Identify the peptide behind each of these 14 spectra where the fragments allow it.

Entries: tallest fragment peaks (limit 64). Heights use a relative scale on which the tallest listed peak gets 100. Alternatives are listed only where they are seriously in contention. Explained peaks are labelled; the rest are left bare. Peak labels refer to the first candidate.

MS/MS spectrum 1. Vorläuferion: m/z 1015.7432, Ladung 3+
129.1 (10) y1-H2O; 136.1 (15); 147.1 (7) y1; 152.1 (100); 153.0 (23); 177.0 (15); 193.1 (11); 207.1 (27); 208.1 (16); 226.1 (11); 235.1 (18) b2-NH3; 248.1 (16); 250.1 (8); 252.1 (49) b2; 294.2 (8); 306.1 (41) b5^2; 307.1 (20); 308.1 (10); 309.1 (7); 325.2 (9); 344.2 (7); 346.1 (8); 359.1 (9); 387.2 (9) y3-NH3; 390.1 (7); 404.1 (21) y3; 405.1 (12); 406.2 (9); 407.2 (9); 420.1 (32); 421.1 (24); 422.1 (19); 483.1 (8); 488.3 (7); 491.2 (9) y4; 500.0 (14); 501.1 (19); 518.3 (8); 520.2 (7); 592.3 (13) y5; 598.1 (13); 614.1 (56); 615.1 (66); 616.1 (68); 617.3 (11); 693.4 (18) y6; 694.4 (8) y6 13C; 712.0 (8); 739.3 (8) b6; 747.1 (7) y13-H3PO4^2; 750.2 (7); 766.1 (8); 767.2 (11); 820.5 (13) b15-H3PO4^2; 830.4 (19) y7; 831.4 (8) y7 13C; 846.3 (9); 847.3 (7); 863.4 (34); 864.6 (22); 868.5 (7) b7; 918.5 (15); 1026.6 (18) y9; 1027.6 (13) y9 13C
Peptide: HNPFNEEQAETASS[+79.9663]DTT[+79.9663]PVHTTSQEK [less likely]; HNPFNEEQAET[+79.9663]ASSDTT[+79.9663]PVHTTSQEK [less likely]; HNPFNEEQAETASSDT[+79.9663]T[+79.9663]PVHTTSQEK [less likely]; HNPFNEEQAETAS[+79.9663]SDTT[+79.9663]PVHTTSQEK [less likely]
Same sequence; the site is what is uncertain.

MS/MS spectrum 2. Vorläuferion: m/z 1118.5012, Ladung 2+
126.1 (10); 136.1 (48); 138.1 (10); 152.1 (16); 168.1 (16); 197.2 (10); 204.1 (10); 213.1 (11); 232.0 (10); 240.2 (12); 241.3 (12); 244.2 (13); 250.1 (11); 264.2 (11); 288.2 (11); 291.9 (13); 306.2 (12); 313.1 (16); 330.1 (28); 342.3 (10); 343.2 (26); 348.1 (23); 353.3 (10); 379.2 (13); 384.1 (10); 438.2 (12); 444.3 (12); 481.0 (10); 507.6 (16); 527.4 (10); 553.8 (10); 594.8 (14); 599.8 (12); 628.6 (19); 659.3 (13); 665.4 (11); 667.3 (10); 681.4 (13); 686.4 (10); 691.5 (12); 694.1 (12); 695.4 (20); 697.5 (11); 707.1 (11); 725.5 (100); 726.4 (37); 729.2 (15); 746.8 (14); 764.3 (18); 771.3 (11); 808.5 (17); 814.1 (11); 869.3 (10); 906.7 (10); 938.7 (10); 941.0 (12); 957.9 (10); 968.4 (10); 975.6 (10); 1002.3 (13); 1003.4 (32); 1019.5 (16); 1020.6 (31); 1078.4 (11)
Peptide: no confident match

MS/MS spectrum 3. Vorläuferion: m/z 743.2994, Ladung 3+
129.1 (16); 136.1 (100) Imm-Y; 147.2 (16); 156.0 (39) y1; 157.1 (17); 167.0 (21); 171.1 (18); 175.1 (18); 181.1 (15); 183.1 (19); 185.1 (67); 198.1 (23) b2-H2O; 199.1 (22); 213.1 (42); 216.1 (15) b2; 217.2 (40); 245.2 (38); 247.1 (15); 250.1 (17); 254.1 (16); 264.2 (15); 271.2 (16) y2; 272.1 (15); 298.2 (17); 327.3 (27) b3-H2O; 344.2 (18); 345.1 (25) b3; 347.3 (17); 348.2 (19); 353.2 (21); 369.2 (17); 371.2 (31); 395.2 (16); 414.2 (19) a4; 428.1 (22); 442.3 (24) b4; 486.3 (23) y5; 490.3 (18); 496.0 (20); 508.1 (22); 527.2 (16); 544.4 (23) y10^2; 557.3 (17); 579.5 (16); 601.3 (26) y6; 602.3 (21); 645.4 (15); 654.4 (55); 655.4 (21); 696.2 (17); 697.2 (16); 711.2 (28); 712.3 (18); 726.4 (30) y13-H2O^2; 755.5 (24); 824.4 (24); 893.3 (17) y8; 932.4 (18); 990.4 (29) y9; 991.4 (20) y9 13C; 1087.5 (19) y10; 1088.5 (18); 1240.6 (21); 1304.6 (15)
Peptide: QSEPFVASQS[+79.9663]PPYEDGSADH [about even]; QSEPFVAS[+79.9663]QSPPYEDGSADH [less likely]
Same sequence; the site is what is uncertain.

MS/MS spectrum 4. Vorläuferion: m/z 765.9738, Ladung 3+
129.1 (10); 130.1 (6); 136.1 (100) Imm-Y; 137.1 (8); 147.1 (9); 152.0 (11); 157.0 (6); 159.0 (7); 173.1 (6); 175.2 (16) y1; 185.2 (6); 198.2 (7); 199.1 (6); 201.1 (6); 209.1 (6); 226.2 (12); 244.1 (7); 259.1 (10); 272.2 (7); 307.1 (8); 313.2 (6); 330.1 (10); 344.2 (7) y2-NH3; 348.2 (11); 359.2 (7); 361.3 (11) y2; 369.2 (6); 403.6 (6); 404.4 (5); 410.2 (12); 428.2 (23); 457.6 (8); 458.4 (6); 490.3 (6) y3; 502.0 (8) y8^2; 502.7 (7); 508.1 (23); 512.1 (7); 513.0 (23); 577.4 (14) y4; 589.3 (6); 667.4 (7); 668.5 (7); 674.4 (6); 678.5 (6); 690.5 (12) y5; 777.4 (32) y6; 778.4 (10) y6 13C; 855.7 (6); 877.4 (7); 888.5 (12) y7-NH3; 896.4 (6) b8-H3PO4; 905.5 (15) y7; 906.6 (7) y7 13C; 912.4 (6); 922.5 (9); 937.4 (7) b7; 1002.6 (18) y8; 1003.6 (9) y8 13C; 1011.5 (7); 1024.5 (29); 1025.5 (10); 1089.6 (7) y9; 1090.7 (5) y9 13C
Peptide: SS[+79.9663]YS[+79.9663]SQHGGGVSPQSLSEWR [less likely]; SS[+79.9663]YSS[+79.9663]QHGGGVSPQSLSEWR [less likely]; SS[+79.9663]YSSQHGGGVS[+79.9663]PQSLSEWR [less likely]; S[+79.9663]SYS[+79.9663]SQHGGGVSPQSLSEWR [less likely]
Same sequence; the site is what is uncertain.

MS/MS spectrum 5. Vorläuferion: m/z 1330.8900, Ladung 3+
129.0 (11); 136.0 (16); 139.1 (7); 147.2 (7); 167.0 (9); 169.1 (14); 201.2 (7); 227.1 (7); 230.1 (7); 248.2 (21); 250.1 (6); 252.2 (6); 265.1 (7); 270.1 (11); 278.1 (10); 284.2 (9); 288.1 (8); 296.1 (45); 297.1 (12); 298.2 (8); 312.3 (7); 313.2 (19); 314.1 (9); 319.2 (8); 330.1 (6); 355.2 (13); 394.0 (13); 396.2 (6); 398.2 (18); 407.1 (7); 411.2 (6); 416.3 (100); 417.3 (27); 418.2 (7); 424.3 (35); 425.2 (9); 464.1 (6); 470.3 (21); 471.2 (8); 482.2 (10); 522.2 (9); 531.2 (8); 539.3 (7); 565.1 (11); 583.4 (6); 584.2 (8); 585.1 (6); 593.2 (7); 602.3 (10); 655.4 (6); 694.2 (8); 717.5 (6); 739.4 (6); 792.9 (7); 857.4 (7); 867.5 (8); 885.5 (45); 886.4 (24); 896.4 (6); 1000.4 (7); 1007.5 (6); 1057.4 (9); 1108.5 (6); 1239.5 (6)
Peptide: none found

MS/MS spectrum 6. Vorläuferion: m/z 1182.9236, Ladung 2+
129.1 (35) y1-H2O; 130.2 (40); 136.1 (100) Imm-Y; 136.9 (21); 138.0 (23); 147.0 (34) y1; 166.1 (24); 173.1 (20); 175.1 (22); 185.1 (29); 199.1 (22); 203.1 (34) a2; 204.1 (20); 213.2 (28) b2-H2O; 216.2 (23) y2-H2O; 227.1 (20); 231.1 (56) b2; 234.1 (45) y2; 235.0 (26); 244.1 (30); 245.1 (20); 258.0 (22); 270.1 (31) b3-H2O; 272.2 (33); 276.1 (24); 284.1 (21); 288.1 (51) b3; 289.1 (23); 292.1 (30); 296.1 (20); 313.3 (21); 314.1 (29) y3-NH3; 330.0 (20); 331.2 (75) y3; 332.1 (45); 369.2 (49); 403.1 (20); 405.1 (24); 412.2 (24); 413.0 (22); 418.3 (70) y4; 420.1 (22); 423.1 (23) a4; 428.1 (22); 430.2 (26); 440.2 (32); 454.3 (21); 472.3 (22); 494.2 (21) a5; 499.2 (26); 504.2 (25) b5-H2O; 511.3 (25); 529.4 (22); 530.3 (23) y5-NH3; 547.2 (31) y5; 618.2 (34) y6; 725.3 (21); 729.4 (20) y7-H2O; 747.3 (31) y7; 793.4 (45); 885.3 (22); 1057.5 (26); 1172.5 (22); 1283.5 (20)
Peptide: TEGYAAFQEDS[+79.9663]S[+79.9663]GDEAESPSK [highly likely]

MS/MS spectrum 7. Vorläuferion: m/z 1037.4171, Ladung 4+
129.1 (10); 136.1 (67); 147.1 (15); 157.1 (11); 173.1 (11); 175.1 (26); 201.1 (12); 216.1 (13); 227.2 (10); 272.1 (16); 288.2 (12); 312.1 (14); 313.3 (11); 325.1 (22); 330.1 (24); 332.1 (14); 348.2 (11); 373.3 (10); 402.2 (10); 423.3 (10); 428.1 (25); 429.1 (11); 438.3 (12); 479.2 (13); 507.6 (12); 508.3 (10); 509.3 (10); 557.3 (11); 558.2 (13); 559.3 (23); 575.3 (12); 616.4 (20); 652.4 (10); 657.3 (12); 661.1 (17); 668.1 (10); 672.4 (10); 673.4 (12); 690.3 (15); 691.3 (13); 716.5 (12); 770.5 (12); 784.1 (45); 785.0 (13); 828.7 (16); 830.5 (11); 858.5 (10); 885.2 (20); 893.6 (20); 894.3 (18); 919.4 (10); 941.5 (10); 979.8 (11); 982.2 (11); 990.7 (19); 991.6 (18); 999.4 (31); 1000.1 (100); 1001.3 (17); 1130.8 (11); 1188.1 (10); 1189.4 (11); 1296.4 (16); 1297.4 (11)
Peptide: unidentified

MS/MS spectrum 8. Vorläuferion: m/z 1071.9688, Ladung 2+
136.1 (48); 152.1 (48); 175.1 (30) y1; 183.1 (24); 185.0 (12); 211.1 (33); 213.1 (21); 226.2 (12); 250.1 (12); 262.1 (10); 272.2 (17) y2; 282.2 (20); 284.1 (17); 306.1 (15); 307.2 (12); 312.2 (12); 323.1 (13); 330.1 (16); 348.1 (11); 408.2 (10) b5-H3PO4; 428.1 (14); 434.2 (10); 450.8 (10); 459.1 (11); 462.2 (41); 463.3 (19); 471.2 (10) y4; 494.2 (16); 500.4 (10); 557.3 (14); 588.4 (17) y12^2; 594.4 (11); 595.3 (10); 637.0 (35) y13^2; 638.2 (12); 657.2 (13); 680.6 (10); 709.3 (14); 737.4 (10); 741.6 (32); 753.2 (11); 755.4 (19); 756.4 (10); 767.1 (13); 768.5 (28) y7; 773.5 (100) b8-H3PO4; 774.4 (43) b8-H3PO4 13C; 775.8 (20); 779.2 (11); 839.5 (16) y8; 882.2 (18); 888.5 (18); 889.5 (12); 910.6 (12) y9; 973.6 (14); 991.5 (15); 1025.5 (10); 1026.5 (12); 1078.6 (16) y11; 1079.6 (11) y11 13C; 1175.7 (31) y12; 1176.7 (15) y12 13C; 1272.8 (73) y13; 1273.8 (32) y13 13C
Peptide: GPS[+79.9663]PSS[+79.9663]PTPPPAAAPAEQAPR [less likely]; GPS[+79.9663]PSSPT[+79.9663]PPPAAAPAEQAPR [less likely]; GPSPSS[+79.9663]PT[+79.9663]PPPAAAPAEQAPR [less likely]; GPSPS[+79.9663]S[+79.9663]PTPPPAAAPAEQAPR [less likely]
Same sequence; the site is what is uncertain.

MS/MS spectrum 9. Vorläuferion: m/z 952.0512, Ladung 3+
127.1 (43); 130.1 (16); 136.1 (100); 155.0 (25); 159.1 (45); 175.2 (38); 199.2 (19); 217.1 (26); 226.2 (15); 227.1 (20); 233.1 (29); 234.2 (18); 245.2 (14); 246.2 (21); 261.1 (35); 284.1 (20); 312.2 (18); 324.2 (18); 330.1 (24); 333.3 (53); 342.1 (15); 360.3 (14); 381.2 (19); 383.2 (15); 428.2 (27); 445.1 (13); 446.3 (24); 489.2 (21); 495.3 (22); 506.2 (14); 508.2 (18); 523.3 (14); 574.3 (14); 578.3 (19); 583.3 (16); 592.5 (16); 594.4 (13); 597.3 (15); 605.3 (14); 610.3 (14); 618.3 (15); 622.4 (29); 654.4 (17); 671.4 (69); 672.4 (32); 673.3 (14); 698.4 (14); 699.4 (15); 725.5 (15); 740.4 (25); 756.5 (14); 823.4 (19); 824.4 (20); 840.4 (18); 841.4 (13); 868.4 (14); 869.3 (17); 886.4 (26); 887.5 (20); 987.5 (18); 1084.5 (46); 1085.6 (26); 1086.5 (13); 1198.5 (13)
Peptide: no peptide assigned

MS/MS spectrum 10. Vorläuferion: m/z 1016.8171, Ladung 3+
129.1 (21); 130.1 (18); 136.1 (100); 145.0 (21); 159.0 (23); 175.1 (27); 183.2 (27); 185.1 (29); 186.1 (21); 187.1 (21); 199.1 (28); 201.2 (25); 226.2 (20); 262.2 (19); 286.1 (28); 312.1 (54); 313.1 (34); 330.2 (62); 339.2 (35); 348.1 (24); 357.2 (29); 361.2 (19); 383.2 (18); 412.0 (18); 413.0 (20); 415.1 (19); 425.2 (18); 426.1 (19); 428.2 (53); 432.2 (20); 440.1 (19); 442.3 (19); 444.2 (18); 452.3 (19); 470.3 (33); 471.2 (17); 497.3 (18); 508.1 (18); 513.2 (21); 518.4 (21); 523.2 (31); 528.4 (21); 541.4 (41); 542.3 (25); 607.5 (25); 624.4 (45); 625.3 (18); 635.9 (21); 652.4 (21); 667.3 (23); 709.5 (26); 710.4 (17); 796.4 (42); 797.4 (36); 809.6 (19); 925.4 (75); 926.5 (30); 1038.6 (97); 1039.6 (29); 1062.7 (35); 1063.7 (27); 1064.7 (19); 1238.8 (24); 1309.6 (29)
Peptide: not identified

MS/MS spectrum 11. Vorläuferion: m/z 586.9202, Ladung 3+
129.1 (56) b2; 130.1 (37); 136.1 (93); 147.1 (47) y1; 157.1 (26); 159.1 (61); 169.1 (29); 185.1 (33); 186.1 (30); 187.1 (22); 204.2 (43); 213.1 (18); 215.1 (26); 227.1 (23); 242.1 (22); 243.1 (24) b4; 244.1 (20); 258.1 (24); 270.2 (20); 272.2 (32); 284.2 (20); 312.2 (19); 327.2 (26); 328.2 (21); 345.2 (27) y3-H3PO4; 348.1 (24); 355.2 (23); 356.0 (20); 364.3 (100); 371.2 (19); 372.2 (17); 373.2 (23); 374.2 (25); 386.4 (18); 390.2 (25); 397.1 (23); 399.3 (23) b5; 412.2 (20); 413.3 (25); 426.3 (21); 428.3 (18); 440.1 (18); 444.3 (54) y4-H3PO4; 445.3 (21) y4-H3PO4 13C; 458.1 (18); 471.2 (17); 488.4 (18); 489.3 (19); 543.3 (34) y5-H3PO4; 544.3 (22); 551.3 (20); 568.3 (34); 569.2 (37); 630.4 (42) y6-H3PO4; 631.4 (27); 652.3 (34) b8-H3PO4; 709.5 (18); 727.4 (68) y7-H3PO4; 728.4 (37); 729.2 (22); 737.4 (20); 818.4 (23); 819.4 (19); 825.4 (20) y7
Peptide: AGGGRPSS[+79.9663]PSPSVVS[+79.9663]EK [more likely than not]; AGGGRPSSPS[+79.9663]PSVVS[+79.9663]EK [less likely]; AGGGRPS[+79.9663]SPSPSVVS[+79.9663]EK [less likely]
Same sequence; the site is what is uncertain.

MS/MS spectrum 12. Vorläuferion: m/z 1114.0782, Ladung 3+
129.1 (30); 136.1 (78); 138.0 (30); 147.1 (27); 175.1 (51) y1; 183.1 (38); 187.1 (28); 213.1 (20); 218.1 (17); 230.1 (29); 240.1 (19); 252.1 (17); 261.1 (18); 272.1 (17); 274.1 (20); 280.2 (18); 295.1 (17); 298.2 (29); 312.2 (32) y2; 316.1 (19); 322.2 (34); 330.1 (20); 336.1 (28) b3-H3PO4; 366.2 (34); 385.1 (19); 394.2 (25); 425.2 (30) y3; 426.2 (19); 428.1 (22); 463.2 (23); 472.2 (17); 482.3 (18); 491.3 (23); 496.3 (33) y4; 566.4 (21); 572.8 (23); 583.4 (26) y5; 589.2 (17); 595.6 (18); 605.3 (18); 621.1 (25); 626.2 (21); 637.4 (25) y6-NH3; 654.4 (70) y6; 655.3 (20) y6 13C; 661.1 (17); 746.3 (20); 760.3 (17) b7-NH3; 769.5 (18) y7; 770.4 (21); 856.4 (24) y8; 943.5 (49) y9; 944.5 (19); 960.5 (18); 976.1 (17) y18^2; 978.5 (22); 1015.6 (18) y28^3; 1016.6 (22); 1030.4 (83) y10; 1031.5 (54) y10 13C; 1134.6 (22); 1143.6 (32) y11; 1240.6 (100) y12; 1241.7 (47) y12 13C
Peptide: ES[+79.9663]HAASNDS[+79.9663]DSELEDAS[+79.9663]DPLSSSDASALHR [less likely]; ES[+79.9663]HAAS[+79.9663]NDSDSELEDAS[+79.9663]DPLSSSDASALHR [less likely]; ES[+79.9663]HAASNDSDS[+79.9663]ELEDAS[+79.9663]DPLSSSDASALHR [less likely]; ES[+79.9663]HAAS[+79.9663]NDS[+79.9663]DSELEDASDPLSSSDASALHR [less likely]
Same sequence; the site is what is uncertain.

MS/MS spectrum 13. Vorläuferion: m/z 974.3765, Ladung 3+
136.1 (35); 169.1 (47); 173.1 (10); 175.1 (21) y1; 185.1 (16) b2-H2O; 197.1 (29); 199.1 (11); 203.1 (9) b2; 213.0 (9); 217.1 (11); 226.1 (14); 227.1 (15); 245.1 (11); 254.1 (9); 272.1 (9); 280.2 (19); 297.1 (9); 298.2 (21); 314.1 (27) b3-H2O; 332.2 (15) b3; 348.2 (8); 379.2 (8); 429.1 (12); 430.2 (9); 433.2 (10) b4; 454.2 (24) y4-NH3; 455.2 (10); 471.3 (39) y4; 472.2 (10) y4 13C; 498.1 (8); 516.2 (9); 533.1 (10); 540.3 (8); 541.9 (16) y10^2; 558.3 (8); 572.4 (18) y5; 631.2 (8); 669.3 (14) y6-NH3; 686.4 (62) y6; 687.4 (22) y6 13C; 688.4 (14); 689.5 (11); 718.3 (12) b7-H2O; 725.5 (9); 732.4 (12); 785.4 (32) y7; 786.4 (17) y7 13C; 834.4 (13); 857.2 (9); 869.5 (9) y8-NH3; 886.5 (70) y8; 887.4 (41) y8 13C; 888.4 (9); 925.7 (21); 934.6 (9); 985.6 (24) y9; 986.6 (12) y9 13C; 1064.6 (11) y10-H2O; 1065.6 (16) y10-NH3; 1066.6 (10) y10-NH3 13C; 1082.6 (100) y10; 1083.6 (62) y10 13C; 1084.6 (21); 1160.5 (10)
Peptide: DSETSSEDDSDS[+79.9663]EDEMPVTVNTPQAR [less likely]; DSETSSEDDS[+79.9663]DSEDEMPVTVNTPQAR [less likely]; DSETS[+79.9663]SEDDSDSEDEMPVTVNTPQAR [less likely]; DSETSS[+79.9663]EDDSDSEDEMPVTVNTPQAR [less likely]
Same sequence; the site is what is uncertain.

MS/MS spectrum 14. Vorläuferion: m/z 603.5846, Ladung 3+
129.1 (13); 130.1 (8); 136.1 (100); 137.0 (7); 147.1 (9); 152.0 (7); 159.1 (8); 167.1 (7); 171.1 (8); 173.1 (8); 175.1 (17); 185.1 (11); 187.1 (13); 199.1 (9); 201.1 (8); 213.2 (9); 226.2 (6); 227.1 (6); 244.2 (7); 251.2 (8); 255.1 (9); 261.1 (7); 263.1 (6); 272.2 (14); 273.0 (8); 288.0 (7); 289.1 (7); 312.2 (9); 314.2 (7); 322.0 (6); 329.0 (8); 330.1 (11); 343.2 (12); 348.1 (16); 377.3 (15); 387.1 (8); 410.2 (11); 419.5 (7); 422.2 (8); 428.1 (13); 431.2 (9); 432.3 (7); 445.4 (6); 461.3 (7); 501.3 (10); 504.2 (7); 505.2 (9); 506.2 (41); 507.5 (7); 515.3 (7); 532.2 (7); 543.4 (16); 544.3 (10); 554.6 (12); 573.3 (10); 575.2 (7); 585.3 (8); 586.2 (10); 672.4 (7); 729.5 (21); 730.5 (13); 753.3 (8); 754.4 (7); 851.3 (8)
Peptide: none found

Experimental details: The sample under study is from Mus musculus. The measurements were made on Orbitrap Fusion Lumos. Fragment m/z values are accurate only to about 0.5.